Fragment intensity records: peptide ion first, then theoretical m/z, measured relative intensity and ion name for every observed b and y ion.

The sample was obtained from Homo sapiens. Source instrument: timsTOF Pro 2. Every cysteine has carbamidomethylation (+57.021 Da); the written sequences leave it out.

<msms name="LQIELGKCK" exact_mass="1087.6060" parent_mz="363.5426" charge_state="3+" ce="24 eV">
<MZ>242.150 303.176 307.143 355.234 367.697 435.238 488.268 492.260 605.344 734.387 847.471</MZ>
<I>0.38 0.37 0.60 0.24 0.53 0.41 0.44 1.00 0.67 0.77 0.26</I>
<assignment>"b2" "y5++" "y2" "b3" "y6++" "y3" "y8++" "y4" "y5" "y6" "y7"</assignment>
</msms>

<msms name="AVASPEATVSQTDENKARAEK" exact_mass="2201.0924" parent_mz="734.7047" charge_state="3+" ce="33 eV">
<MZ>329.182 503.294 626.314 688.842 788.900 826.430 888.940 937.466 980.982 1016.501</MZ>
<I>0.42 0.59 0.72 0.65 0.62 0.54 0.51 0.48 0.72 1.00</I>
<assignment>"b4" "y4" "b7" "y12++" "y14++" "b9" "y16++" "y17++" "y18++" "y19++"</assignment>
</msms>

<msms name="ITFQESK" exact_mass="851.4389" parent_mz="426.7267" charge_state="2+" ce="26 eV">
<MZ>215.139 234.145 363.187 490.266 491.246 638.314 739.362</MZ>
<I>1.00 0.75 0.63 0.31 0.60 0.83 0.98</I>
<assignment>"b2" "y2" "y3" "b4" "y4" "y5" "y6"</assignment>
</msms>

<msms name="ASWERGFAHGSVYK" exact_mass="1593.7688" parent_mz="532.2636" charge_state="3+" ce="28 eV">
<MZ>310.176 381.201 521.746 550.257 553.298 593.773 625.817 630.299 643.307 690.357 718.857 724.839 761.394 762.373 834.389 905.426 965.484 1042.485</MZ>
<I>0.32 0.73 0.66 1.00 0.78 0.75 0.88 0.72 0.66 0.70 0.24 0.78 0.83 0.64 0.48 0.27 0.40 0.27</I>
<assignment>"y2" "y7++" "b9++" "b10++" "y5" "b11++" "y11++" "b5" "b12++" "y6" "y12++" "b13++" "y7" "y13++" "b7" "b8" "y9" "b9"</assignment>
</msms>

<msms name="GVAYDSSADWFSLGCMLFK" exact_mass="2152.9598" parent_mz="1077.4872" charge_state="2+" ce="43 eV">
<MZ>228.134 294.181 391.198 407.265 506.225 593.257 680.289 698.336 751.326 755.358 866.353 868.442 955.474 1052.432 1102.542 1199.500 1286.532 1288.622 1399.616 1403.649 1648.750</MZ>
<I>0.87 0.06 0.50 0.65 0.81 0.78 0.16 0.31 0.61 1.00 0.63 0.50 0.60 0.53 0.91 0.15 0.27 0.45 0.64 0.25 0.07</I>
<assignment>"b3" "y2" "b4" "y3" "b5" "b6" "b7" "y5" "b8" "y6" "b9" "y7" "y8" "b10" "y9" "b11" "b12" "y10" "b13" "y11" "y14"</assignment>
</msms>

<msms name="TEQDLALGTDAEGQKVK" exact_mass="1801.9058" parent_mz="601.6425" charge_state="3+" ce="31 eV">
<MZ>437.735 474.183 502.335 516.770 559.356 573.312 608.830 658.304 665.372 688.399 722.886 759.436 786.915 828.410 874.463 975.511 1032.532 1216.653</MZ>
<I>0.84 0.14 0.62 1.00 0.35 0.81 0.90 0.53 0.60 0.33 0.38 0.30 0.75 0.33 0.50 0.35 0.49 0.25</I>
<assignment>"y8++" "b4" "y4" "y10++" "y5" "y11++" "y12++" "b6" "y13++" "y6" "y14++" "y7" "y15++" "b8" "y8" "y9" "y10" "y12"</assignment>
</msms>

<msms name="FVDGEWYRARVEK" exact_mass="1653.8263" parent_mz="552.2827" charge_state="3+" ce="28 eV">
<MZ>247.144 362.171 375.224 419.193 461.267 527.243 531.325 548.235 554.307 602.362 618.828 640.812 647.339 690.346 704.852 754.386 754.868 758.463 921.526</MZ>
<I>0.03 0.03 0.02 0.01 0.04 0.03 0.01 0.02 0.02 0.01 0.02 0.04 0.18 0.01 1.00 0.31 0.14 0.01 0.01</I>
<assignment>"b2" "b3" "y3" "b4" "y7++" "b8++" "y4" "b5" "y8++" "y5" "y9++" "b10++" "y10++" "b11++" "y11++" "y12++" "b12++" "y6" "y7"</assignment>
</msms>

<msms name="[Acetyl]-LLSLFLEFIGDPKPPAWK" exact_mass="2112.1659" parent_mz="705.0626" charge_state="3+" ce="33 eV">
<MZ>356.218 469.302 628.345 726.430 749.409 758.427 822.943 823.482 879.485 923.001</MZ>
<I>0.63 0.59 0.28 0.66 1.00 0.54 0.53 0.30 0.54 0.59</I>
<assignment>"b3" "b4" "y11++" "y6" "y13++" "b13++" "y14++" "y7" "y15++" "y16++"</assignment>
</msms>

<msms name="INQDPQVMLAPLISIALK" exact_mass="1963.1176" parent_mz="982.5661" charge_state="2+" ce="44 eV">
<MZ>228.134 260.197 331.234 356.193 444.318 471.220 531.350 568.273 644.434 696.331 757.518 795.400 854.571 925.608 926.440 1038.692 1039.524 1110.561 1169.733 1268.801 1396.860 1433.782 1493.912 1608.939</MZ>
<I>0.19 0.22 0.16 0.35 0.19 0.76 0.70 0.30 0.32 0.23 0.23 0.50 1.00 0.81 0.34 0.51 0.36 0.44 0.45 0.07 0.21 0.23 0.21 0.17</I>
<assignment>"b2" "y2" "y3" "b3" "y4" "b4" "y5" "b5" "y6" "b6" "y7" "b7" "y8" "y9" "b8" "y10" "b9" "b10" "y11" "y12" "y13" "b13" "y14" "y15"</assignment>
</msms>

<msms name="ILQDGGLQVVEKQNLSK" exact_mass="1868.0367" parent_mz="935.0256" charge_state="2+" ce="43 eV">
<MZ>355.234 527.282 589.330 697.388 717.425 825.446 846.468 924.515 945.536 1023.583 1044.605 1152.626 1172.663 1280.721 1285.747 1514.817 1522.822</MZ>
<I>0.67 0.39 0.79 0.56 0.47 0.54 0.65 0.37 1.00 0.63 0.65 0.13 0.34 0.47 0.39 0.33 0.36</I>
<assignment>"b3" "b5" "y5" "b7" "y6" "b8" "y7" "b9" "y8" "b10" "y9" "b11" "y10" "b12" "y11" "y14" "b14"</assignment>
</msms>